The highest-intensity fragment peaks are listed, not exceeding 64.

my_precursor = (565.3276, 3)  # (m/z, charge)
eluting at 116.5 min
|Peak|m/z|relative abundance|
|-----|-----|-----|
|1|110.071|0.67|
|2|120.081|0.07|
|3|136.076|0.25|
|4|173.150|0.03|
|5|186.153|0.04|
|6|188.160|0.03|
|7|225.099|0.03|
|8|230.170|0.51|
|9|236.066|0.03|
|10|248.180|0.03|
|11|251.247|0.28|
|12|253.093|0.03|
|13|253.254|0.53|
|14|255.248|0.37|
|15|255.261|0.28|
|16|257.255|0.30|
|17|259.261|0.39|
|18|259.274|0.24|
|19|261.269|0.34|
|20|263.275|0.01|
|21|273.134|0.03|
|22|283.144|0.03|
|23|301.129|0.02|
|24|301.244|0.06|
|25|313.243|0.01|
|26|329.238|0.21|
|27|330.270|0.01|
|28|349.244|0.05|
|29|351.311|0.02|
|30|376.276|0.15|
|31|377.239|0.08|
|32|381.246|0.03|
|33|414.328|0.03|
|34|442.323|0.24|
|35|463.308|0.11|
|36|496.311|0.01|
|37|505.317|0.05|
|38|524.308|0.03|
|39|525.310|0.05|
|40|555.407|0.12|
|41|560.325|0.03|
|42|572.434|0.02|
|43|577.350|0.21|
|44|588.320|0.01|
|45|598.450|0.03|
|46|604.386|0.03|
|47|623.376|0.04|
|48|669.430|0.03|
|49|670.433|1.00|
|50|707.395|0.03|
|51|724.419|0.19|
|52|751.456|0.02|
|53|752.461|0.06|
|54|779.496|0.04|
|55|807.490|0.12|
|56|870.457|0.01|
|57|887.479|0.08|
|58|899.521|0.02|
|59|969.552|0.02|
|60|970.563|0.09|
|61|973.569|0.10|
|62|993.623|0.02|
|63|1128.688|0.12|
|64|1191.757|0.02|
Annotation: 110.071: immonium H, 120.081: immonium F, 136.076: immonium Y, 225.099: internal DH-28, 230.170: tag ion, 253.093: internal DH, 273.134: internal HY-28, 301.129: internal HY, 301.244: a1, 329.238: b1, 376.276: y1, 414.328: a2, 442.323: b2, 463.308: y2, 555.407: b3, 560.325: y3-17, 577.350: y3, 670.433: b4, 707.395: y4-17, 724.419: y4, 779.496: a5, 807.490: b5, 870.457: y5-17, 887.479: y5, 970.563: b6
Candidate sequences:
#1 (tmt)-VIIDHYFNSK(tmt) 99%
Modified residues: a TMT 6/10/11-plex tag on the N-terminus and a TMT 6/10/11-plex tag on K10
Chemical formula: C74[13C]8H126N16[15N]2O20
Theoretical neutral mass: 1692.9605 Da
Explained intensity: 53%
Backbone bonds with an ion: 9 of 9
Measured neutral mass: 1692.961 Da
Residues whose order the peaks leave open: none

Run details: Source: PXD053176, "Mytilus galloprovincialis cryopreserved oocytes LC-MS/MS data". The analysed material came from Mytilus galloprovincialis. Sample conditions: material: oocytes; multiplexed conditions: seawater control, DMSO 1.5 M, ethylene glycol 1.5 M, each cryoprotectant with flash freezing or monitored slow freezing; fraction: 7. Digestion protease: trypsin. Acquired on LTQ Orbitrap Elite.